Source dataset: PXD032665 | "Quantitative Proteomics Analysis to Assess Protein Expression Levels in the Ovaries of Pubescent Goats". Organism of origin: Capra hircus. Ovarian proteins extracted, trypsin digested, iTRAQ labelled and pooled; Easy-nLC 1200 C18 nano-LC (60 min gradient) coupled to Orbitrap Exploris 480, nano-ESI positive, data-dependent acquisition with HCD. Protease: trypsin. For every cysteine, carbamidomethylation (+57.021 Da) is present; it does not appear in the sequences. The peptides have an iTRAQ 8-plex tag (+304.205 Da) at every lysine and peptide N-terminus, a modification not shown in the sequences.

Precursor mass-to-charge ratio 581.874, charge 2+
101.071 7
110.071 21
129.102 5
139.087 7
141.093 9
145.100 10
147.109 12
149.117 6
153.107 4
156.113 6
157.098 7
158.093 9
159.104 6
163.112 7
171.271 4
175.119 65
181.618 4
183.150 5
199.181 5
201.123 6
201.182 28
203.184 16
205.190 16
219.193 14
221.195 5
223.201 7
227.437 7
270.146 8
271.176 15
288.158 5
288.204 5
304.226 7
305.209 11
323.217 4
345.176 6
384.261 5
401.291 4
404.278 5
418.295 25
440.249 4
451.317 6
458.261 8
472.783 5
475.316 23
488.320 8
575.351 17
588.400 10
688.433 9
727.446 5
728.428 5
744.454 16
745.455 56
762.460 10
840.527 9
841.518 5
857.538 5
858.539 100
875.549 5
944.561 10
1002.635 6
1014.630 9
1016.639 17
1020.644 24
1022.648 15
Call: LGISSLIR, probability 80%; alternatively LGLSSLLR, probability 20%
The sequence fits with Ile and with Leu.
What each peak is (best match):
| m/z | ion |
|---|---|
| 158.09 | y1-NH3 |
| 175.12 | y1 |
| 271.18 | y2-NH3 |
| 288.20 | y2 |
| 345.18 | int(GISS) |
| 384.26 | y3-NH3 |
| 401.29 | y3 |
| 418.30 | b1 |
| 475.32 | b2 |
| 488.32 | y4 |
| 575.35 | y5 |
| 588.40 | b3 |
| 688.43 | y6 |
| 727.45 | y7-H2O |
| 728.43 | y7-NH3 |
| 744.45 | b5-H2O |
| 745.46 | y7 |
| 762.46 | b5 |
| 857.54 | b6-H2O |
| 875.55 | b6 |